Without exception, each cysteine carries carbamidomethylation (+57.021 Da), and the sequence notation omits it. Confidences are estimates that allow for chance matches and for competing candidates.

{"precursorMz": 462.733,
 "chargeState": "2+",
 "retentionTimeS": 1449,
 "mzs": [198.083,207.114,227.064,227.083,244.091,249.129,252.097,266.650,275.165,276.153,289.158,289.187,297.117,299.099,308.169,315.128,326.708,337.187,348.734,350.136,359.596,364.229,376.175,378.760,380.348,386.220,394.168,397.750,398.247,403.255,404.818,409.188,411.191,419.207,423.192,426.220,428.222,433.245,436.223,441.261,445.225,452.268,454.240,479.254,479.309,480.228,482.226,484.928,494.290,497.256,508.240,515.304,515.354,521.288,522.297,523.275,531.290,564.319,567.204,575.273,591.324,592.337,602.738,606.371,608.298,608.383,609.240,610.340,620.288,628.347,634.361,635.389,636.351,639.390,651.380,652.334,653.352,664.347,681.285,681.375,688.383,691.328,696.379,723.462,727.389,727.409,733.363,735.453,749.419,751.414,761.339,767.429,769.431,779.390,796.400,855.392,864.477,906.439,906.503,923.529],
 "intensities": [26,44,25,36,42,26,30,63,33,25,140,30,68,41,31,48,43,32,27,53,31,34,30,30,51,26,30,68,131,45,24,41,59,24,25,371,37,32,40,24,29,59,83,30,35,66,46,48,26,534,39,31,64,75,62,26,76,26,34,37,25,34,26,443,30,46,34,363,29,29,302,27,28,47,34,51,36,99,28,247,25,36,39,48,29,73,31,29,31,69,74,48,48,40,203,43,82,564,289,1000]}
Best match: QDALAHGGR, probability 0.99
Modified residues: none | Bond coverage: 6 of 8 | Taxon: Caulobacter vibrioides | Residues whose order the peaks leave open: G7-R9
Fragment matches: 497.256 = y5; 426.220 = y4; 610.340 = y6; 681.375 = y7; 796.400 = y8; 289.158 = y3; 664.347 = y7-NH3; 297.117 = b3-H2O; 480.228 = y5-NH3; 411.191 = b4-NH3; 315.128 = b3; 482.226 = b5-NH3; 244.091 = b2; 409.188 = y4-NH3; 249.129 = y5++; 227.064 = b2-NH3

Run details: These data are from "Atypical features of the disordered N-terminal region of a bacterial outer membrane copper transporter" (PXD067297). Organism(s): Caulobacter vibrioides NA1000. Recorded for this sample: strain: NA1000; medium: PYE. Protease used: trypsin. Instrument used: timsTOF Pro.